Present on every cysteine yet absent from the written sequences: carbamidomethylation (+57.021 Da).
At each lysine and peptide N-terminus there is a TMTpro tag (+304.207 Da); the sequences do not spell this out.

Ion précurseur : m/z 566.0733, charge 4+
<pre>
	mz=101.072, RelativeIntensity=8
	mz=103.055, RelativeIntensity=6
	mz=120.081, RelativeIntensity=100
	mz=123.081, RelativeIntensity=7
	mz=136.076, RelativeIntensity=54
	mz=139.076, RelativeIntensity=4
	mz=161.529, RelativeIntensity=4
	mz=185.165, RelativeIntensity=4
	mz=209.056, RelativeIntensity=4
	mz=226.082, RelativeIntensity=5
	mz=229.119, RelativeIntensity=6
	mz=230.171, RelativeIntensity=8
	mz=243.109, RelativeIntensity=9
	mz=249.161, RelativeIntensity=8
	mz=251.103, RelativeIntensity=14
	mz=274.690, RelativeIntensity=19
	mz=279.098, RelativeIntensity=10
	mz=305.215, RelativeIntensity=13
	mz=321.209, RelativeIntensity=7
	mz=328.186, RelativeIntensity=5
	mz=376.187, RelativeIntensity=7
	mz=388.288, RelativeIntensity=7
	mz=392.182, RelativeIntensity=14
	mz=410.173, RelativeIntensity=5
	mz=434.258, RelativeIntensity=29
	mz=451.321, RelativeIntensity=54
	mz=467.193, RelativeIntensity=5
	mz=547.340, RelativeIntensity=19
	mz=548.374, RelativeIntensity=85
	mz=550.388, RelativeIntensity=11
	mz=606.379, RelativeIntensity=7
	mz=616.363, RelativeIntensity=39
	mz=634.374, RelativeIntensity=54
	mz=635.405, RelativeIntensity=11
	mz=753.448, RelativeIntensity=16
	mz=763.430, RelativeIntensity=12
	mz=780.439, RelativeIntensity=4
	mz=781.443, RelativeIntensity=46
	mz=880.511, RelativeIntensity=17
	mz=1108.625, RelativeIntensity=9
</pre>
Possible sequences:
* ELSFVLDYINQSPK [99%]
Molecular formula: C92[13C]14H167N19[15N]4O30 | Mass error: +1.8 ppm | Intensity explained: 87% | Cleavages seen: 9 of 13 | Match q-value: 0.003 | Organism: Homo sapiens | Precursor neutral mass: 2260.264 Da | Stretches of unproven order: L6-D7, Y8-Q11
Identified fragments:
imm. Q: 101.072
imm. F: 120.081
imm. Y: 136.076
internal-LD: 229.119
internal-NQ: 243.109
internal-DY-CO: 251.103
y(2)^2: 274.690
internal-DY: 279.098
intact tag: 305.215
internal-VLD: 328.186
internal-LDY: 392.182
b(1): 434.258
y(1): 451.321
b(2): 547.340
y(2): 548.374
a(3): 606.379
b(3)-H2O: 616.363
b(3): 634.374
y(3): 635.405
a(4): 753.448
b(4)-H2O: 763.430
b(4): 781.443
b(5): 880.511
b(7): 1108.625

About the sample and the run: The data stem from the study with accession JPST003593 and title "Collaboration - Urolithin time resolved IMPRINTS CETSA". Derived from Homo sapiens. Recorded for this sample: strain: HEK293; material: cells; fraction: 18. Digestion enzyme: trypsin. Run on Q Exactive, fragmented with HCD.